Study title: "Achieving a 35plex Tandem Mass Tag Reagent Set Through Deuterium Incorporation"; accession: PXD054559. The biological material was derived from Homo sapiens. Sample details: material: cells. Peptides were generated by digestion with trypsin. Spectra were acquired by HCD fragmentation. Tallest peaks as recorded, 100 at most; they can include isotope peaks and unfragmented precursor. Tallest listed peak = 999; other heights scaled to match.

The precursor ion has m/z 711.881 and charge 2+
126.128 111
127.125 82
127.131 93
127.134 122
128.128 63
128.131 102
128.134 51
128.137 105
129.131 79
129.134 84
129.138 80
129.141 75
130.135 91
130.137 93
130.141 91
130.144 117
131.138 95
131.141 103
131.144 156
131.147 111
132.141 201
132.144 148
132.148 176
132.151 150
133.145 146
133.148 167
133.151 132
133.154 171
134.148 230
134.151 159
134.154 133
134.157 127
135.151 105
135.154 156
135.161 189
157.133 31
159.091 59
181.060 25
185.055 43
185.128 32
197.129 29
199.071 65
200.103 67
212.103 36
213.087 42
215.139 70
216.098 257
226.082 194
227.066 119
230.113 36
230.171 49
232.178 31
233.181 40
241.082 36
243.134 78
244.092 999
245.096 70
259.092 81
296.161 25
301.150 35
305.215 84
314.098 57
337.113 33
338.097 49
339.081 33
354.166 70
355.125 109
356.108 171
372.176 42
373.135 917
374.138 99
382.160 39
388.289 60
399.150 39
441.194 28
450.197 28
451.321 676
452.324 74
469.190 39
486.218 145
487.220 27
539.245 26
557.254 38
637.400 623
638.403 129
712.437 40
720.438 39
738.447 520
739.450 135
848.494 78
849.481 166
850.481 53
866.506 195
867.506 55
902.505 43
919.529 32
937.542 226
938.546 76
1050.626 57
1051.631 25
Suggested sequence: NEELAQTWK[TMTpro], probability 0.99
PTMs: a TMTpro tag on K9
Calculated mass: 1421.7475 Da
Share of listed intensity explained: 93%
Backbone bonds with an ion: 7 of 8
Organism: Homo sapiens
Measured neutral mass: 1421.747 Da
Matched peaks: 126.128 tag reporter, 127.125 tag reporter, 127.131 tag reporter, 127.134 tag reporter, 128.128 tag reporter, 128.131 tag reporter, 128.134 tag reporter, 128.137 tag reporter, 129.131 tag reporter, 129.134 tag reporter, 129.138 tag reporter, 129.141 tag reporter, 130.135 tag reporter, 130.137 tag reporter, 130.141 tag reporter, 130.144 tag reporter, 131.138 tag reporter, 131.141 tag reporter, 131.144 tag reporter, 131.147 tag reporter, 132.141 tag reporter, 132.144 tag reporter, 132.148 tag reporter, 132.151 tag reporter, 133.145 tag reporter, 133.148 tag reporter, 133.151 tag reporter, 133.154 tag reporter, 134.148 tag reporter, 134.151 tag reporter, 134.154 tag reporter, 134.157 tag reporter, 135.151 tag reporter, 135.154 tag reporter, 135.161 tag reporter, 157.133 int. LA-CO, 159.091 imm(W), 185.128 int. LA, 200.103 int. AQ, 212.103 int. QT-H2O, 215.139 int. EL-CO, 216.098 a2, 226.082 b2-H2O, 227.066 b2-NH3, 230.113 int. QT, 241.082 int. EE-H2O, 243.134 int. EL, 244.092 b2, 245.096 b2 iso1, 259.092 int. EE, 301.150 int. AQT, 305.215 intact tag, 354.166 int. EEL-H2O, 355.125 b3-H2O, 356.108 b3-NH3, 372.176 int. EEL, 373.135 b3, 374.138 b3 iso1, 451.321 y1, 452.324 y1 iso1, 469.190 b4-NH3, 486.218 b4, 487.220 b4 iso1, 539.245 b5-H2O, 557.254 b5, 637.400 y2, 638.403 y2 iso1, 720.438 y3-H2O, 738.447 y3, 739.450 y3 iso1, 848.494 y4-H2O, 849.481 y4-NH3, 850.481 y4-NH3 iso1, 866.506 y4, 867.506 y4 iso1, 919.529 y5-H2O, 937.542 y5, 938.546 y5 iso1, 1050.626 y6, 1051.631 y6 iso1